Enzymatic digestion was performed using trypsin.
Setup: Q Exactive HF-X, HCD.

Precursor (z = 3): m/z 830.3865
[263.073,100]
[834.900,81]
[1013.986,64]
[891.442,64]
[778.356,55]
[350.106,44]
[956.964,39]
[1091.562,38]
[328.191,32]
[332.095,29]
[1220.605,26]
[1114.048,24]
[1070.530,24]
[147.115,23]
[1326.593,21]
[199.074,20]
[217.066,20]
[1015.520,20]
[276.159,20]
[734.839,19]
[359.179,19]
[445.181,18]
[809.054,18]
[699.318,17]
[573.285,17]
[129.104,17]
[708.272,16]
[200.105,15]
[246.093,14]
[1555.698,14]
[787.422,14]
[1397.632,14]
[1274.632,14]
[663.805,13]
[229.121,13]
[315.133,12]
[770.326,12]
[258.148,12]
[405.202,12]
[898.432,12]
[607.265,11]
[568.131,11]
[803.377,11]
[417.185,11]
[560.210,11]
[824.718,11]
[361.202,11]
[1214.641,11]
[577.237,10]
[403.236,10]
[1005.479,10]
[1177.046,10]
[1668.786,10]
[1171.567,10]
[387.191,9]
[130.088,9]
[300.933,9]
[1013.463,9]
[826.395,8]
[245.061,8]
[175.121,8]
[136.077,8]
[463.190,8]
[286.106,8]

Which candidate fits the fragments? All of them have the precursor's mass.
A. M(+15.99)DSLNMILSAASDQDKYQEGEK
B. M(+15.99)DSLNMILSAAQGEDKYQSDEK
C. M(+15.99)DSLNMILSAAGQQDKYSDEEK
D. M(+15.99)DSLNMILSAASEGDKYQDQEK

Choose C, M(+15.99)DSLNMILSAAGQQDKYSDEEK.

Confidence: 99%
Fragment annotation:
y1-H2O 129.104
y1-NH3 130.088
imm(Y) 136.077
y1 147.115
b2-CH4SO 199.074
internal AAG 200.105
b2-H2O 245.061
internal NM 246.093
y2-H2O 258.148
b2 263.073
y2 276.159
b3-CH4SO 286.106
b3-H2O 332.095
b3 350.106
internal LNM 359.179
y3-H2O 387.191
y3 405.202
b4-H2O 445.181
b4 463.190
b5-NH3 560.210
b5 577.237
y5 607.265
y11++ 663.805
y12++ 699.318
b6 708.272
y13++ 734.839
y6 770.326
y14++ 778.356
precursor-CH4SO+++ 809.054
precursor-NH3+++ 824.718
y15-NH3++ 826.395
y15++ 834.900
y16++ 891.442
y7 898.432
y17++ 956.964
y18-NH3++ 1005.479
y8 1013.463
y18++ 1013.986
y19++ 1070.530
y20++ 1114.048
y21++ 1171.567
y11 1326.593
y12 1397.632
y14 1555.698
y15 1668.786